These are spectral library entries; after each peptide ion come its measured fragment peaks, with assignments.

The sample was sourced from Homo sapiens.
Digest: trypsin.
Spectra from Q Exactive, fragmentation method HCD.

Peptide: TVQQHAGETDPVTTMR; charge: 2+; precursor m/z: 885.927
[122.948, 2]  [129.066, 2](AG internal)  [129.102, 17]  [146.092, 5]  [147.112, 2]  [173.128, 14](a2)  [175.119, 11](y1)  [181.107, 2](HA-CO internal)  [187.335, 2]  [199.180, 2]
[201.123, 9](b2)  [209.103, 8](HA internal)  [220.118, 2]  [220.879, 2]  [221.103, 4]  [228.134, 2](VQ internal)  [237.122, 2]  [239.113, 7]  [240.097, 6]  [248.114, 2]
[249.098, 5]  [257.124, 13](QQ internal)  [261.155, 2]  [266.124, 4](QH internal)  [306.159, 3](y2)  [329.182, 10](b3)  [337.159, 2](QHA internal)  [346.208, 3]  [349.161, 2]  [366.188, 2]
[377.156, 5]  [384.189, 3]  [394.182, 4](QQH internal)  [397.207, 2]  [399.219, 2]  [407.206, 4](y3)  [413.165, 3]  [420.443, 2]  [420.492, 2]  [420.643, 2]
[421.288, 2]  [445.418, 2]  [448.192, 4]  [457.239, 9](b4)  [508.254, 5](y4)  [514.287, 2]  [521.244, 2]  [530.255, 2]  [549.280, 2]  [550.306, 2]
[566.301, 14](a5)  [576.287, 4](b5-H2O)  [594.298, 15](b5)  [611.239, 5]  [637.342, 4](a6)  [647.326, 2](b6-H2O)  [648.313, 3](b6-NH3)  [648.801, 3](y12-H2O++)  [649.305, 3](y12-H2O++ isotope)  [657.807, 17](y12++)
[660.345, 4]  [665.333, 14](b6)  [679.164, 2]  [683.842, 2]  [686.362, 2](y6-H2O)  [687.347, 3](y6-NH3)  [704.375, 100](y6)  [712.836, 8](y13-H2O++)  [713.328, 10](y13-NH3++)  [722.360, 3](b7)
[768.347, 6]  [776.860, 9](y14-H2O++)  [777.356, 12](y14-NH3++)  [777.991, 2]  [785.864, 3](y14++)  [819.409, 7](y7)  [823.425, 2]  [849.342, 3]  [850.333, 3]  [851.404, 3](b8)
[868.382, 2]  [876.919, 3](precursor-H2O++)  [877.412, 8](precursor-NH3++)  [887.528, 10]  [920.448, 8](y8)  [947.467, 2]  [1049.490, 8](y9)  [1067.474, 15](b10)  [1101.950, 2]  [1106.512, 41](y10)
[1176.989, 2]  [1177.551, 42](y11)  [1314.608, 23](y12)  [1424.648, 2](y13-H2O)  [1425.644, 3](y13-NH3)  [1442.655, 4](y13)  [1443.684, 2]  [1681.052, 3]  [1684.347, 4]  [1687.563, 2]
Confidence in the match: high

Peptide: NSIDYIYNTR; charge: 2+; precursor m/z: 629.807
[120.081, 9]  [129.066, 8]  [129.102, 28]  [136.076, 18](Imm-Y)  [147.112, 5]  [157.061, 14]  [173.128, 30]  [174.087, 25](a2)  [175.119, 17](y1)  [183.076, 17]
[183.148, 9]  [184.072, 7](b2-H2O)  [199.181, 8]  [200.103, 7]  [201.087, 7]  [201.123, 24]  [202.082, 36](b2)  [209.092, 7]  [226.117, 15]  [231.112, 21]
[238.117, 5]  [244.165, 5]  [249.122, 17]  [249.161, 5]  [251.102, 6]  [255.145, 15]  [259.108, 17]  [259.136, 4](y2-NH3)  [269.160, 5]  [270.108, 9]
[270.144, 6]  [271.142, 7]  [272.172, 23]  [276.133, 13]  [276.162, 4]  [277.118, 4]  [279.146, 7]  [280.131, 4]  [288.203, 6]  [297.155, 21](b3-H2O)
[298.140, 8](b3-NH3)  [309.424, 5]  [314.207, 13]  [315.166, 13](b3)  [326.171, 4]  [339.129, 14]  [347.172, 4]  [357.139, 19]  [371.240, 6]  [373.180, 5](y3-NH3)
[387.166, 47]  [390.208, 7](y3)  [392.182, 6](IDY internal)  [405.178, 9]  [413.168, 5](b4-NH3)  [430.192, 4](b4)  [441.176, 7]  [458.202, 21]  [470.223, 7]  [476.217, 5]
[479.191, 7]  [482.771, 6]  [485.282, 4]  [528.326, 12]  [529.317, 4]  [536.246, 6](y4-NH3)  [542.305, 17]  [547.250, 5]  [553.271, 40](y4)  [576.333, 5]
[599.325, 89]  [605.518, 4]  [657.364, 16]  [666.355, 32](y5)  [712.408, 52]  [731.380, 11]  [753.425, 4]  [770.453, 22]  [779.407, 5]  [783.447, 51]
[804.444, 8]  [829.419, 58](y6)  [832.427, 30]  [854.483, 54]  [883.541, 7]  [884.511, 6]  [892.491, 5]  [944.445, 100](y7)  [946.488, 5]  [947.268, 6]
[954.421, 6]  [965.520, 4]  [970.567, 10]  [982.544, 13]  [1014.581, 14]  [1044.565, 4]  [1057.529, 30](y8)  [1058.571, 18]  [1144.570, 4](y9)  [1154.542, 7]
Confidence in the match: high

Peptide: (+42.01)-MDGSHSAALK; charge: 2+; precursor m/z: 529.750
[125.249, 4]  [125.311, 4]  [129.102, 64](y1-H2O)  [130.086, 64](y1-NH3)  [136.076, 11]  [146.063, 100](a1)  [147.113, 81](y1)  [149.034, 4]  [154.376, 4]  [157.134, 5]
[173.056, 5](DG internal)  [174.058, 78](b1)  [175.119, 10]  [179.091, 5]  [186.834, 6]  [196.072, 6]  [201.123, 13]  [215.164, 6]  [225.099, 8](SH internal)  [230.113, 17](SAA internal)
[255.666, 5]  [260.197, 30](y2)  [289.085, 30](b2)  [304.680, 7](y6-H2O++)  [308.786, 7]  [313.685, 25](y6++)  [331.234, 12](y3)  [346.108, 12](b3)  [367.173, 16](HSAA internal)  [385.712, 33](y8++)
[402.271, 19](y4)  [415.724, 6]  [421.795, 6]  [434.220, 9](y9-H2O++)  [443.224, 25](y9++)  [445.584, 12]  [484.177, 9]  [489.302, 40](y5)  [501.292, 7]  [511.225, 12]
[537.200, 8]  [542.201, 8](a5)  [552.186, 12](b5-H2O)  [554.868, 7]  [555.212, 10]  [562.233, 6]  [567.287, 8]  [570.197, 20](b5)  [590.232, 10]  [598.255, 7]
[605.865, 6]  [606.216, 9]  [607.000, 6]  [608.241, 12]  [624.319, 9]  [626.252, 43]  [626.362, 26](y6)  [639.217, 11](b6-H2O)  [657.226, 29](b6)  [710.258, 26](b7-H2O)
[713.388, 18](y7)  [728.265, 33](b7)  [739.336, 21]  [770.414, 29](y8)  [781.288, 10](b8-H2O)  [799.303, 62](b8)  [867.429, 12](y9-H2O)  [885.442, 63](y9)  [946.493, 10]  [947.956, 9]
Confidence in the match: high

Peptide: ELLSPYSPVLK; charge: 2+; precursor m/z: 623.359
[120.081, 69]  [129.102, 16](y1-H2O)  [130.086, 9](y1-NH3)  [136.076, 21](Imm-Y)  [136.084, 4]  [141.065, 4]  [143.118, 4]  [147.113, 16](y1)  [155.080, 5]  [157.061, 4]
[157.097, 4]  [157.133, 8]  [159.092, 16]  [170.092, 9]  [171.113, 5]  [173.091, 4]  [173.128, 15]  [175.119, 12]  [183.113, 8]  [185.092, 6]
[185.128, 6]  [185.164, 4]  [187.071, 8]  [197.128, 31]  [201.124, 28]  [212.102, 6]  [215.139, 94](a2)  [217.081, 5]  [218.095, 6]  [219.149, 74]
[225.123, 11](b2-H2O)  [229.119, 7]  [233.128, 9]  [237.058, 4]  [242.149, 4]  [242.184, 5](y2-H2O)  [243.133, 65](b2)  [246.092, 4]  [246.156, 5]  [247.144, 31]
[260.197, 16](y2)  [261.122, 5]  [272.171, 31]  [283.143, 4]  [284.160, 11](SPV internal)  [288.134, 4]  [308.886, 5]  [309.119, 4]  [310.212, 13](PVL internal)  [316.128, 9]
[326.145, 17]  [330.143, 7](SPY-H2O internal)  [338.209, 8](b3-H2O)  [348.155, 14](SPY internal)  [356.217, 11](b3)  [360.225, 8]  [376.186, 14]  [397.249, 5]  [399.213, 9]  [402.235, 38](y7++)
[421.167, 7]  [421.590, 4]  [425.218, 12]  [445.751, 5](y8++)  [456.259, 6]  [456.318, 50](y4)  [474.268, 6]  [480.744, 5]  [507.562, 4]  [543.353, 26](y5)
[544.276, 8](PYSPV internal)  [554.294, 9]  [562.265, 6]  [571.318, 100]  [605.839, 5]  [606.178, 7]  [606.897, 6]  [609.294, 7]  [611.333, 6]  [657.362, 9](PYSPVL internal)
[684.403, 14]  [706.412, 15](y6)  [724.378, 7]  [788.389, 9]  [802.440, 5]  [803.464, 70](y7)  [870.483, 12]  [872.497, 5]  [890.496, 47](y8)  [900.477, 6]
[920.433, 7]  [945.659, 5]  [946.476, 7]  [947.126, 7]  [947.811, 5]  [948.560, 5]  [969.497, 6]  [981.513, 6]  [999.530, 11]  [1003.576, 22](y9)
Confidence in the match: high

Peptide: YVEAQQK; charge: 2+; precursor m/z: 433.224
[120.081, 10]  [120.087, 1]  [125.259, 1]  [125.329, 1]  [129.065, 1]  [129.102, 13](y1-H2O)  [130.086, 5](y1-NH3)  [131.118, 1]  [132.080, 2]  [136.075, 100](Imm-Y)
[136.084, 1]  [141.102, 6]  [143.118, 2]  [147.112, 8](y1)  [151.360, 1]  [151.470, 1]  [151.707, 1]  [151.731, 1]  [157.108, 2]  [157.133, 2]
[158.055, 2]  [158.092, 7]  [159.092, 3]  [173.092, 2](EA-CO internal)  [173.128, 2]  [175.119, 38]  [180.757, 1]  [183.076, 3](EA-H2O internal)  [185.164, 12]  [187.143, 2]
[190.122, 3]  [201.086, 5](EA internal)  [201.123, 5](VE-CO internal)  [209.092, 2]  [212.103, 2]  [225.445, 1]  [226.118, 3]  [229.118, 6](VE internal)  [235.144, 74](a2)  [237.004, 2]
[248.160, 2]  [253.166, 2]  [255.145, 4]  [257.127, 2]  [258.144, 3](y2-NH3)  [261.154, 3]  [263.138, 13](b2)  [268.139, 4]  [272.173, 5]  [273.119, 8]
[290.146, 5]  [299.178, 2]  [300.159, 2]  [302.113, 3]  [309.177, 2]  [319.140, 2]  [351.856, 2]  [386.203, 3](y3-NH3)  [403.229, 7](y3)  [423.226, 3]
[472.286, 3]  [474.266, 26](y4)  [500.284, 3]  [585.294, 17](y5-H2O)  [596.350, 5]  [603.309, 84](y5)  [616.991, 2]  [623.302, 4]  [633.321, 3]  [634.325, 5]
[651.347, 3]  [653.352, 2]  [702.375, 20](y6)  [733.357, 2]  [734.342, 3]
Confidence in the match: high